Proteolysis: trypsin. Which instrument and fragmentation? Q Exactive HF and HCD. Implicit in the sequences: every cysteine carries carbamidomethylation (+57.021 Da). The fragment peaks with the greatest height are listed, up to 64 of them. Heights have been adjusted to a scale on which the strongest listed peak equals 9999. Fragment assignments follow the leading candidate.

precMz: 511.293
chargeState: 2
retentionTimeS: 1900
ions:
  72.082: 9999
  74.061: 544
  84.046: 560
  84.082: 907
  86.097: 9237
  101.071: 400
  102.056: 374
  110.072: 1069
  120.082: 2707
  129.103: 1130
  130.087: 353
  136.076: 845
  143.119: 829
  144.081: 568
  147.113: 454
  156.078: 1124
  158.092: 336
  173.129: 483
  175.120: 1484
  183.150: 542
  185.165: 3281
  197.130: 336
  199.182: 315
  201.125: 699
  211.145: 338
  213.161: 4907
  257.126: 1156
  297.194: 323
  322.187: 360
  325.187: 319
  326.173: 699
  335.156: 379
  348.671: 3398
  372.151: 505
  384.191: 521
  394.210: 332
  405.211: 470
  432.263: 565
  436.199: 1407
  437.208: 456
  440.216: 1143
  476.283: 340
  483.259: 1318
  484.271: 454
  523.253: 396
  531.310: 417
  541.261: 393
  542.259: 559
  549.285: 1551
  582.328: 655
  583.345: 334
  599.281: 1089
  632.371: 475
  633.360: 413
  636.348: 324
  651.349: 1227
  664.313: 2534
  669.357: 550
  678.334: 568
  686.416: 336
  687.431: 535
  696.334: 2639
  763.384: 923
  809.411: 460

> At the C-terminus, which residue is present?
It is histidine (H).

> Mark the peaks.
imm. V	72.082
imm. L/I	86.097
b2	213.161
y7^2	348.671
a2	185.165
y7	696.334
y2	257.126
internal-PGGID	440.216
y1	156.078
y6	599.281
imm. H	110.072
y5	542.259
imm. T	74.061
internal-LP-CO	183.150
y3	372.151
y8^2	405.211
y8	809.411
internal-PGGIDT	541.261
internal-LP	211.145
internal-LPGG	325.187

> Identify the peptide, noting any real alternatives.
LVLPGGIDTH (confident, 99%)

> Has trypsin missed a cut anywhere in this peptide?
Count: 0.

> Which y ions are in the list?
y1, y2, y3, y5, y6, y7 and y8.